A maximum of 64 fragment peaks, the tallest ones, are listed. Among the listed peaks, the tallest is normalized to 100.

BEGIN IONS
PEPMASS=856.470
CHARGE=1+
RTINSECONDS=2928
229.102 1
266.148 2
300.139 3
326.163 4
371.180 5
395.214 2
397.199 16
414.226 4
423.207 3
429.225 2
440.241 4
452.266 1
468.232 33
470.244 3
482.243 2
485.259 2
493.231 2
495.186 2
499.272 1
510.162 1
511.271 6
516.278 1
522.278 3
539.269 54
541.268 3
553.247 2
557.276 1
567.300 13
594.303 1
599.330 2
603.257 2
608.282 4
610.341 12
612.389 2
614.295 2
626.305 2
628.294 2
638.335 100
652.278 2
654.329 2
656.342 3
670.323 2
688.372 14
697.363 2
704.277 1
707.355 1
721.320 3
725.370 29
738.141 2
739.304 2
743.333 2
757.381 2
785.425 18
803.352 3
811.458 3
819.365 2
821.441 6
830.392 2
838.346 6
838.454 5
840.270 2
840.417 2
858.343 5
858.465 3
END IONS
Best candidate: APPMAAVSL, near certain, 98%
Chemical formula: C38H65N9O11S; Calculated monoisotopic mass: 855.4524 Da; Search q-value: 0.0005; Protein match: Up-regulator of cell proliferation (URGCP, Q8TCY9); Position in protein: 885-893; Residues whose order the peaks leave open: none
Fragment ions:
- y7, 688.372
- y8, 785.425
- b3, 266.148
- b4, 397.199
- b5, 468.232
- b6, 539.269
- b7, 638.335
- b8, 725.370
- b8-H2O, 707.355
- a5, 440.241
- a6, 511.271
- a7, 610.341
- parent-H2O, 838.454
- internal-PM, 229.102
- internal-PMA, 300.139
- internal-PMAA, 371.180
- internal-PMAAV, 470.244
- internal-PMAAVS, 557.276
- internal-PPMAAV, 567.300

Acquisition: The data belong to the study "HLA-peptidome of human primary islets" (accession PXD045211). In terms of species, the sample is from Homo sapiens. Sample details: material: pancreatic islets; clinical group: non-diabetic donor; treatment: none (untreated); extract: HLA class I-bound peptides (W6/32 immunoprecipitation). Protease treatment was omitted before the peptides were measured. The mass spectrometer used for acquisition was timsTOF SCP.